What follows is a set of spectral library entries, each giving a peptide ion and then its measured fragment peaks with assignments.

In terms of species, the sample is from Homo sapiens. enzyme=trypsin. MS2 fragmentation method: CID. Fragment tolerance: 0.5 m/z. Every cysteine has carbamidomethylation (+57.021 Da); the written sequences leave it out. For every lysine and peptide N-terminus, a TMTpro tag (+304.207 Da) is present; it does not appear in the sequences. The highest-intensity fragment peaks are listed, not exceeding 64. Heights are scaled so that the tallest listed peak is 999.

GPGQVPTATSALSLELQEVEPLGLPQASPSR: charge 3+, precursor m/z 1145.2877
359.33	87	y3
446.34	97	y4
627.65	59	?
644.54	127	b4
693.62	61	?
727.92	77	?
742.58	886	y7
743.60	999	b5
744.60	289	b5 13C
784.47	130	?
855.66	103	y8
856.71	69	y8 13C
857.94	147	b15^2
912.74	331	y9
913.78	240	y9 13C
914.79	145	?
1012.78	75	b8
1013.83	60	b8 13C
1034.02	49	b18-18^2
1043.13	917	?
1043.86	313	?
1047.50	51	?
1092.65	365	?
1093.38	182	?
1113.42	631	?
1114.90	71	?
1122.90	898	y11
1123.89	723	y11 13C
1124.93	211	?
1157.26	175	?
1200.93	51	b10
1251.97	414	y12
1252.98	434	b22-18^2
1253.97	125	?
1262.27	88	?
1271.94	76	b11
1272.99	66	b11 13C
1291.23	164	?
1338.69	58	?
1347.39	447	?
1348.12	394	?
1351.05	96	y13
1352.05	110	?
1385.05	211	b12
1386.07	193	b12 13C
1387.11	66	?
1441.10	49	?
1442.08	57	?
1472.13	55	b13
1480.09	48	y14
1481.10	77	?
1495.52	211	?
1496.20	298	?
1539.43	71	?
1570.17	101	?
1571.12	125	?
1572.09	60	?
1585.23	103	b14
1586.25	133	?
1587.21	50	?
1714.34	70	b15
1715.31	88	b15 13C
1827.40	59	b16
1828.37	92	?
Probability correct: 99%

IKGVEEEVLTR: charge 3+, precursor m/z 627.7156
379.98	37	?
388.33	38	?
390.39	49	a1
418.51	58	b1
426.02	80	?
451.42	103	?
488.49	106	y4
489.98	44	?
503.94	66	?
538.68	37	?
548.52	84	?
556.97	64	?
568.47	89	b5^2
592.40	60	?
596.00	42	?
598.20	77	?
602.13	37	?
603.00	54	?
606.41	126	?
607.56	78	?
608.63	52	?
609.77	87	?
610.97	73	?
613.01	93	?
613.86	54	?
616.19	77	?
617.26	77	?
618.58	91	?
619.21	75	?
622.06	45	?
633.05	66	b6^2
655.42	37	?
659.05	61	?
667.57	69	?
679.61	64	?
697.61	210	b7^2
706.36	44	?
732.63	231	y10^2
746.50	57	y6
747.12	142	b8^2
754.63	43	?
755.48	40	?
783.67	62	?
784.68	72	?
785.41	46	?
789.15	69	?
803.46	118	b9^2
804.32	37	?
818.15	44	?
821.68	38	?
824.98	39	?
826.71	137	?
852.01	65	?
852.92	63	?
854.04	81	b10^2
861.04	999	?
861.95	467	?
862.90	752	?
863.84	882	?
864.82	88	?
875.11	39	?
875.88	85	?
877.46	43	?
1031.80	42	y9
Probability correct: 99%